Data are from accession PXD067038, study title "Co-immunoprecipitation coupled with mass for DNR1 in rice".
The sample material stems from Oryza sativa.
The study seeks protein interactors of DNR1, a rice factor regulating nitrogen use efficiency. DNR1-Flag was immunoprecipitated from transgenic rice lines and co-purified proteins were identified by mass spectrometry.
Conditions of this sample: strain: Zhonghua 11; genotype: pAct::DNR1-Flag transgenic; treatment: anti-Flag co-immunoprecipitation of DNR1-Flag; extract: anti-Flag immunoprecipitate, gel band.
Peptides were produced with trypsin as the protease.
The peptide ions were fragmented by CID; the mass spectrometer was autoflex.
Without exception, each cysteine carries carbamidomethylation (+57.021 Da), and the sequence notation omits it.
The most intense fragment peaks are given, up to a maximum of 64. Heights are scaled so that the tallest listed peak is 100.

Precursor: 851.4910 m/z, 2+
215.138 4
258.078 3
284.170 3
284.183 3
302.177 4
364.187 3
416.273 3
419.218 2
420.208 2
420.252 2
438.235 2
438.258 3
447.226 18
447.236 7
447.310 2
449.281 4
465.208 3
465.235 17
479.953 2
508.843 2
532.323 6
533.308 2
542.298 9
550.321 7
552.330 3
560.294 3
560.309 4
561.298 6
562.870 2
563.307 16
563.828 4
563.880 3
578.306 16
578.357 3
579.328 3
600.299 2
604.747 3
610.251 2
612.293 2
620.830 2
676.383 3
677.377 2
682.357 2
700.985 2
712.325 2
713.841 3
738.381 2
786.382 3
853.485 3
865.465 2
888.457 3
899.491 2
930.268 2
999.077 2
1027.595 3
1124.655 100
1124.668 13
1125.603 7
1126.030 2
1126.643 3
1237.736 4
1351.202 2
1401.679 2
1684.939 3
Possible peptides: {"TLSYLPPLTVEDLLK": 0.60}
Precursor neutral mass: 1700.967 Da
Fragment ions: b2 = 215.138; b3 = 302.177; internal-LSY = 364.187; b4-18 = 447.226; b4 = 465.235; b5-18 = 560.309; y9 = 1027.595; y10 = 1124.655; y11 = 1237.736